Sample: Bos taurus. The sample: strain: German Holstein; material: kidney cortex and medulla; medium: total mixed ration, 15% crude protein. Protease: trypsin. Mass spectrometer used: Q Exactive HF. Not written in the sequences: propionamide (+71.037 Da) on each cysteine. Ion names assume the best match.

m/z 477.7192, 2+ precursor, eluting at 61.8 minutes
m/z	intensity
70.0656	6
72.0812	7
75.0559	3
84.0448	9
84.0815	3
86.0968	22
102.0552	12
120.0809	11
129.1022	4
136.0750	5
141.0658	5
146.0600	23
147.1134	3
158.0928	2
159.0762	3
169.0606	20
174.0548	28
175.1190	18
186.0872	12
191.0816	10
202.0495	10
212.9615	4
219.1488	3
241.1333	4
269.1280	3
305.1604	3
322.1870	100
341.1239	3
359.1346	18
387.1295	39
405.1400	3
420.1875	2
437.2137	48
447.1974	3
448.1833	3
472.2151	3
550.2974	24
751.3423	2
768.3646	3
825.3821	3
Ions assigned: y1 (175.12), y2 (322.19), y3 (437.21), y4 (550.30), y5 (768.36), y6 (825.38), b3 (405.14), y1-NH3 (158.09), y2-NH3 (305.16), y3-NH3 (420.19), y5-NH3 (751.34), b2-H2O (169.06), b3-H2O (387.13), a1 (102.06), a2 (159.08), immonium E-H2O (84.04), immonium L/I (86.10), immonium F (120.08)
Putative peptide: EGW(diox)LDFR - very likely, 90%
Modifications: dioxidation on W3; Monoisotopic mass: 953.4243 Da; Mass error: -0.5 ppm; Share of listed intensity explained: 67%; Cleavages seen: 6 of 6; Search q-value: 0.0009; Protein match: Acyl-coenzyme A synthetase ACSM1, mitochondrial (ACSM1, Q9BEA2); Residues: 194-200; Measured neutral mass: 953.424 Da